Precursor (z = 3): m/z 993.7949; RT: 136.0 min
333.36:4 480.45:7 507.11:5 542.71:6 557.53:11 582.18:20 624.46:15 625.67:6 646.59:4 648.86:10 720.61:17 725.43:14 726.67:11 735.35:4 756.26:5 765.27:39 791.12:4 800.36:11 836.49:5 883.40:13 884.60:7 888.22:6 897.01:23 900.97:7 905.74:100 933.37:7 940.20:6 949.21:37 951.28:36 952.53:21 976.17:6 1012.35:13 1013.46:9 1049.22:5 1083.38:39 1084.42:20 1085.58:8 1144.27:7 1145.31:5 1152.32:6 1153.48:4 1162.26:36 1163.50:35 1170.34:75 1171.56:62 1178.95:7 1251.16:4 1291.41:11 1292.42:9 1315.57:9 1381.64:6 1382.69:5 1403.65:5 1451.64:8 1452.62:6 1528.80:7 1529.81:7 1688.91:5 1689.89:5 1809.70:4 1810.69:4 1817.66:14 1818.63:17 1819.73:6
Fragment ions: 582.18 = y11++ | 725.43 = y7+ | 883.40 = b5+ | 884.60 = b5+ isotope | 905.74 = y16++ | 933.37 = y9-H2O+ | 949.21 = y17++ | 951.28 = y9+ | 1012.35 = b6+ | 1013.46 = b6+ isotope | 1083.38 = b7+ | 1084.42 = b7+ isotope | 1144.27 = y11-H2O+ | 1152.32 = b8-H2O+ | 1153.48 = b8-H2O+ isotope | 1162.26 = y11+ | 1170.34 = b8+ | 1291.41 = y12+ | 1292.42 = y12+ isotope | 1315.57 = b21-H2O++ or b21-NH3++ | 1381.64 = b10+ | 1382.69 = b10+ isotope | 1451.64 = y13+ | 1452.62 = y13+ isotope | 1528.80 = b11+ | 1529.81 = b11+ isotope | 1809.70 = y16+ | 1810.69 = y16+ isotope | 1817.66 = b13+ | 1818.63 = b13+ isotope
Interpretation: [TMT6plex]-DLVYYEASPNFC[Carbamidomethyl]EPNPETGSFGTR
Conf.: 99%
Alternative assignments: none
PTMs: a TMT 6/10/11-plex tag on the N-terminus and carbamidomethylation on C12
Chemical formula: C129[13C]4H192N31[15N]O44S
Matched intensity: 59%
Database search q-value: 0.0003
Protein: Protein Wnt-3a (WNT3A, P56704)
Location: 270-293
Protein's organism: Homo sapiens
Observed mass: 2978.363 Da
Order not shown by the fragments: D1-Y5, P9-N10, P14-N15, P16-E17, T18-R24

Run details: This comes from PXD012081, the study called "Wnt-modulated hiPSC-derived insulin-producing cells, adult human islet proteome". Sample origin: Homo sapiens. Experimental condition: run type: fraction series; material: hiPSC-derived pancreatic endocrine cells and adult pancreatic islets (mixed in TMT pool); extract: basic pH reversed-phase peptide fraction. Peptides were produced with trypsin as the protease. The fragmentation method was CID, and the measurements were made on Orbitrap Fusion. Expect fragment mass errors of up to 0.5 m/z.